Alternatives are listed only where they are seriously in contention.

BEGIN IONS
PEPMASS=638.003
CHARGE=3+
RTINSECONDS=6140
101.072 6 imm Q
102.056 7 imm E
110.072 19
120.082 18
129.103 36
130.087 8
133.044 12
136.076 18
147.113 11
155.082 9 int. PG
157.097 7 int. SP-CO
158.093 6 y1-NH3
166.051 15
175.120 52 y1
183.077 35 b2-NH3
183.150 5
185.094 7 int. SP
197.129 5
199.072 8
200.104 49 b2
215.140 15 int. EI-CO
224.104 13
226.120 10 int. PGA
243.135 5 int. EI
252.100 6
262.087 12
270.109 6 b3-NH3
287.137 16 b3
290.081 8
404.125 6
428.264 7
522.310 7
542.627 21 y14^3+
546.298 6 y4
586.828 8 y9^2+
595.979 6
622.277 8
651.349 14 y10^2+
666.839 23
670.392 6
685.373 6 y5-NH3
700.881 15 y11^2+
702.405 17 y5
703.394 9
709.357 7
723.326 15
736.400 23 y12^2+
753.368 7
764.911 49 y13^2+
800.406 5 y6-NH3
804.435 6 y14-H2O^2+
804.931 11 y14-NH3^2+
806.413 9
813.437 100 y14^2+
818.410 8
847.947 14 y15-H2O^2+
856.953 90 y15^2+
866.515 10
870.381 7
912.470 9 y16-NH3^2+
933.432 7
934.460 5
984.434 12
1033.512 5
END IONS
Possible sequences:
* AQSPGAVEEILDRENKR (prob. 99%)
Bond coverage: 10 of 16
From protein: BET1-like protein (BET1L, Q9NYM9)
Position in protein: 7-23
Taxon: Homo sapiens
Stretches of unproven order: A1-Q2, E9-D12, E14-K16

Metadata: Sample species: Homo sapiens. Sample conditions: material: cell line; strain: IOSE397. Digest: trypsin. Precursor fragmentation: HCD.